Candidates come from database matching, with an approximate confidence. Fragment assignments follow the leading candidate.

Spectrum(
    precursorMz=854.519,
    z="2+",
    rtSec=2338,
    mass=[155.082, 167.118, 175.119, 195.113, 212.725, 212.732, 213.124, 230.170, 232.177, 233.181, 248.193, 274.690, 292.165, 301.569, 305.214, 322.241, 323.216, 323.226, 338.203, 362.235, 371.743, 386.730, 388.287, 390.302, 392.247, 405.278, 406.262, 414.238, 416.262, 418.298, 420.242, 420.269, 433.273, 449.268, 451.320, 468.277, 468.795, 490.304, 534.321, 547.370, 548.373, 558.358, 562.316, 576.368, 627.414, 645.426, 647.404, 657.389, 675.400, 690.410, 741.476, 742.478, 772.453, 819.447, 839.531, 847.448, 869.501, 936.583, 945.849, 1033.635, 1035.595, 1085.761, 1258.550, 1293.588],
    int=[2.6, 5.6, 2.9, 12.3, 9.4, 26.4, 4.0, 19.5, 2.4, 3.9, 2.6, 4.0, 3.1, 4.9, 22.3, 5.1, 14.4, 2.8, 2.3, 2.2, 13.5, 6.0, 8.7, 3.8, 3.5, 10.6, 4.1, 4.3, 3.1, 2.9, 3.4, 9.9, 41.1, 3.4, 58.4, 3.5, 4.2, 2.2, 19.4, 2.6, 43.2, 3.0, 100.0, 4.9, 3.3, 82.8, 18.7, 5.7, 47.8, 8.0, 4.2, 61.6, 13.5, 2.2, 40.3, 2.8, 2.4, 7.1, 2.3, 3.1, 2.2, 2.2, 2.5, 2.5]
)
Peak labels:
- 562.316: b2
- 645.426: y3
- 742.478: y4
- 451.320: y1
- 675.400: b3
- 548.373: y2
- 433.273: b1
- 839.531: y5
- 305.214: whole tag
- 534.321: a2
- 647.404: a3
- 772.453: b4
- 195.113: int. PP
- 405.278: a1
- 420.269: y5²⁺
- 936.583: y6
- 657.389: b3-H2O
- 167.118: int. PP-CO
- 468.795: y6²⁺
- 627.414: y3-H2O
- 292.165: int. PPP
- 1033.635: y7
- 869.501: b5
Plausible peptides:
- [+304.2071]-QELPPPPPPK[+304.2071] (0.99)
Mods: a TMTpro tag on the N-terminus and a TMTpro tag on K10 | Elemental formula: C68[13C]14H132N14[15N]4O20 | Monoisotopic mass: 1707.0216 Da | Intensity explained: 74%

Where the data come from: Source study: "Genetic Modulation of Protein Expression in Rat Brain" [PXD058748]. Derived from Rattus norvegicus. Experimental condition: material: whole brain. For digestion, trypsin was used. Tandem mass spectra were obtained on Orbitrap Fusion by means of HCD fragmentation.